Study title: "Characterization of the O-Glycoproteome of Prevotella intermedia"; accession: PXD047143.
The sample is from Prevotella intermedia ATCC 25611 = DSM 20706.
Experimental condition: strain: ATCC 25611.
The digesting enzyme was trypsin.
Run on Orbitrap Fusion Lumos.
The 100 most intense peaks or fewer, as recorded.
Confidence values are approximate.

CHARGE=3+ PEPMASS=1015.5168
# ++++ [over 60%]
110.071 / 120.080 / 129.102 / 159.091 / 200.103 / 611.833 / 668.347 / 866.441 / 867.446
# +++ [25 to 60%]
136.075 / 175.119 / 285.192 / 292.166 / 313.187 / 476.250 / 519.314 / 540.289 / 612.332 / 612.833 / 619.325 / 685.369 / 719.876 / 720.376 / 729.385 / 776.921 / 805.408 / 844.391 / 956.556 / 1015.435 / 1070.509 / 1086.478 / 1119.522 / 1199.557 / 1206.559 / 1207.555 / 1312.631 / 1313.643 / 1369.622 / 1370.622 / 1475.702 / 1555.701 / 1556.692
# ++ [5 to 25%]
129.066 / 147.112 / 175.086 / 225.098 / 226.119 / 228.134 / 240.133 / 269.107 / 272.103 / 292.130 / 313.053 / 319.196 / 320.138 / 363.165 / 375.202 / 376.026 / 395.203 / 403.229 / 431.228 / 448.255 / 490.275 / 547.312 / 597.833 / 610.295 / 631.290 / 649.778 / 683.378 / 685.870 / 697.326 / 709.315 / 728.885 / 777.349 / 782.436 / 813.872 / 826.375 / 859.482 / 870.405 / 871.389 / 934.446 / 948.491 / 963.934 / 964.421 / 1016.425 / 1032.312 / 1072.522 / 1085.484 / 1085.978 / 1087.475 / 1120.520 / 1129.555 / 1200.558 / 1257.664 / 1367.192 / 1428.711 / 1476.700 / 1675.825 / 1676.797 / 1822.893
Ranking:
1. GAAIYKPAALHEFSLYLEGEW[Oxidation]YSLTAK	70%
Peak annotations: 866.441 y7-H2O | 159.091 W immonium | 867.446 y7-H2O iso1 | 129.102 y1-H2O | 611.833 b12++ | 200.103 b3 | 120.080 F immonium | 110.071 H immonium | 1199.557 y10 | 612.332 b12++ iso1 | 720.376 b14-NH3++ | 313.187 b4 | 285.192 a4 | 1070.509 y9 | 956.556 b10 | 1312.631 y11 | 292.166 internal YK | 519.314 y5 | 476.250 b5 | 1475.702 y12 | 1313.643 y11 iso1 | 136.075 Y immonium | 719.876 b14-H2O++ | 612.833 b12++ iso2 | 685.369 b13++ | 728.885 b14++ | 547.312 b11++ | 147.112 y1 | 1675.825 y14 | 448.255 a5 | 1476.700 y12 iso1 | 490.275 internal PAALH | 319.196 y3 | 1822.893 y15 | 685.870 b13++ iso1 | 129.066 b2 | 1200.558 y10 iso1 | 240.133 internal PAA